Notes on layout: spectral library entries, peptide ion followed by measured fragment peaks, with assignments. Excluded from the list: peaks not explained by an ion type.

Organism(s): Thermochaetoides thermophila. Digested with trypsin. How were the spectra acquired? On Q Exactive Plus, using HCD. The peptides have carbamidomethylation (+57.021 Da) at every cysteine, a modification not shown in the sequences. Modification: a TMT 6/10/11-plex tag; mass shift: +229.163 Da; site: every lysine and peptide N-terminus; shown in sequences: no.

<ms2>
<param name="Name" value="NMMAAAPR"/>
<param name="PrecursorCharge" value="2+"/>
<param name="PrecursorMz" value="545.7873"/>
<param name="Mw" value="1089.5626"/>
<mz>112.09 158.09 175.12 230.17 255.14 272.17 344.21 475.25 485.28 537.28 606.29 616.32 677.33 720.37 747.36 748.37 791.41 819.40</mz>
<intensity>11 14 58 100 75 20 24 22 17 31 26 22 57 10 37 95 11 89</intensity>
<label>"immonium R-17" "y1-17" "y1" "tag ion" "y2-17" "y2" "b1" "b2" "y5" "precursor-17(2+)" "b3" "y6" "b4" "a5" "y7" "b5" "a6" "b6"</label>
</ms2>
Chance of being right: 99%